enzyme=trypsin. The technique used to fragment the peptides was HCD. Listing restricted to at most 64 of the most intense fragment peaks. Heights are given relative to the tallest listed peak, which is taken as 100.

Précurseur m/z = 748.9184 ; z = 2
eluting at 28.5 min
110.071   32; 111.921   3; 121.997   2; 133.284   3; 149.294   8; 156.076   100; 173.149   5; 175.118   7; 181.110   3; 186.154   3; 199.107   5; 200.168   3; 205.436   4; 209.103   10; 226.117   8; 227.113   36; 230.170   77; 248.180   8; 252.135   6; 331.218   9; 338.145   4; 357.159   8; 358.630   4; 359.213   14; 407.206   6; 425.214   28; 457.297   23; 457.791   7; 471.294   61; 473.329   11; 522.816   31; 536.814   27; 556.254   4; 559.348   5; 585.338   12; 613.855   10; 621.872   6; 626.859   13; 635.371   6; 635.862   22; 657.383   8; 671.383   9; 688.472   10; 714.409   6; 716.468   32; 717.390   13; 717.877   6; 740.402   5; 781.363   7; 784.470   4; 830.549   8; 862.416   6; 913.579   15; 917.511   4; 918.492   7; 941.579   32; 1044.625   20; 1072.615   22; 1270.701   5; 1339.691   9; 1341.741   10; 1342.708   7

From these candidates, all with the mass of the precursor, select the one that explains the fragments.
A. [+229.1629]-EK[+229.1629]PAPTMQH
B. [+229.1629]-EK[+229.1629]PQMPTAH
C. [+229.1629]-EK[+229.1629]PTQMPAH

Answer: B
Compare the matched b and y ions: 6 for A, 16 for B and 10 for C.

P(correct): 99%
Fragment ions: 110.071 (imm(H)); 156.076 (y1); 199.107 (int PT); 209.103 (y2-H2O); 226.117 (int PQ); 227.113 (y2); 230.170 (whole tag); 331.218 (a1); 357.159 (int PQM); 359.213 (b1); 407.206 (y4-H2O); 425.214 (y4); 471.294 (b4++); 536.814 (b5++); 556.254 (y5); 585.338 (b6++); 626.859 (b7-H2O++); 635.862 (b7++); 671.383 (b8++); 688.472 (a2); 716.468 (b2); 740.402 (precursor-NH3++); 781.363 (y7); 913.579 (a4); 941.579 (b4); 1044.625 (a5); 1072.615 (b5); 1270.701 (b7); 1341.741 (b8)